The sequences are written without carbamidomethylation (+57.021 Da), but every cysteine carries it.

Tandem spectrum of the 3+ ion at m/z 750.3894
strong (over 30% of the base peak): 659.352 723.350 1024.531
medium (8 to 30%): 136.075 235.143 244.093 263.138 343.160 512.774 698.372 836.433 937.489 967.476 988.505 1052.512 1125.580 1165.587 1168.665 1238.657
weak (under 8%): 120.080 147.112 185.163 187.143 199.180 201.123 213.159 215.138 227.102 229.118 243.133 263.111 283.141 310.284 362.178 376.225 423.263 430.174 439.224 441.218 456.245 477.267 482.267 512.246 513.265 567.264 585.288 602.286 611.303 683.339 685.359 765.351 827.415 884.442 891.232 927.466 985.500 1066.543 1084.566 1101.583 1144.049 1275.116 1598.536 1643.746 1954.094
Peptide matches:
1. QDVIELEGTVLDTLPNAM(+15.99)FK (fairly confident)
Molecular formula: C99H161N23O34S; Calculated monoisotopic mass: 2248.1297 Da; Error: +7.4 ppm; Species: Staphylococcus aureus; Precursor neutral mass: 2248.146 Da
Interpreted peaks: y6 at 723.350 | y6-64 at 659.352 | y9 at 1052.512 | b9-18 at 967.476 | b3 at 343.160 | y7 at 836.433 | y9-64 at 988.505 | y8 at 937.489 | b2 at 244.093 | b6 at 698.372 | y10 at 1165.587 | b5 at 585.288 | b10-18 at 1066.543 | b4 at 456.245 | b7 at 827.415 | internal-PNA at 283.141 | b10 at 1084.566 | b9 at 985.500 | internal-PNAM(+15.99) at 430.174 | b4-17 at 439.224 | b8 at 884.442 | y6^2+ at 362.178 | y1 at 147.112 | y4 at 512.246 | immonium F at 120.080 | y3 at 441.218

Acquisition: Sample origin: Staphylococcus aureus. Proteins were digested with trypsin. Measurements were performed with Orbitrap Fusion Lumos as the instrument.